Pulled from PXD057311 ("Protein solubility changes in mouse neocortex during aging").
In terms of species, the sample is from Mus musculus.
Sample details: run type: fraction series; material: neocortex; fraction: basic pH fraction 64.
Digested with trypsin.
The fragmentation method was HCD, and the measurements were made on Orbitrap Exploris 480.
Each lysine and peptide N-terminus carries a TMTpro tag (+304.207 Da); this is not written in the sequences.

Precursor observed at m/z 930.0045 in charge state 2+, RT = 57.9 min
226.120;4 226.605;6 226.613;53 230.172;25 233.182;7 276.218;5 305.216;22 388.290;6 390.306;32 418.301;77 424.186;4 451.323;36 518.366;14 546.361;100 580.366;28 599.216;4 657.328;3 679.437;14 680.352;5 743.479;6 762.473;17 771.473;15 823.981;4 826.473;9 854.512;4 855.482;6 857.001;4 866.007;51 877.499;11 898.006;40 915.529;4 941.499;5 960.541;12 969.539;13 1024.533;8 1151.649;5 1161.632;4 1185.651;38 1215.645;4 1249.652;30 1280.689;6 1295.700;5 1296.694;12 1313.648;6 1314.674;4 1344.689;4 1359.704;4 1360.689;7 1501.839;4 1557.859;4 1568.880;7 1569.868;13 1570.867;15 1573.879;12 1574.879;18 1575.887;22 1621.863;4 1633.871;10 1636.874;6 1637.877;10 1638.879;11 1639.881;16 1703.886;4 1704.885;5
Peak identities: y(1)+ +K = 451.323, y(2)+ +E = 580.366, y(3)+ +V = 679.437, y(4)+ +M(+15.99) = 826.473, y(5)+ +D = 941.499, y(8)+ +PQM(+15.99) = 1313.648, y(8)++ = 657.328, b(1)+ +I = 418.301, b(2)+ +Q = 546.361, b(4)+ +PQ = 771.473, y(4)-CH4SO+ = 762.473, y(5)-CH4SO+ = 877.499, y(6)-CH4SO+ = 1024.533, y(8)-CH4SO+ = 1249.652, b(5)-CH4SO+ = 854.512, b(6)-CH4SO+ = 969.539, b(8)-CH4SO+ = 1215.645, b(9)-CH4SO+ = 1344.689, a(1)+ = 390.306, a(2)+ = 518.366, a(4)+ = 743.479, precursor-CH4SO++ = 898.006, cleaved tag = 305.216
Match: IQPQM(+15.99)DM(+15.99)VEK (99%)
Modifications: oxidation on M5 and oxidation on M7 | Formula: C67[13C]14H137N15[15N]4O25S2 | Precursor error: +6.4 ppm | Explained intensity: 53% | Backbone bonds with an ion: 8 of 9 | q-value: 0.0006 | Source protein: Ketosamine-3-kinase (Fn3krp, Q8K274) | Taxon: Mus musculus | Measured neutral mass: 1857.994 Da | Residues the ladder does not order: P3-Q4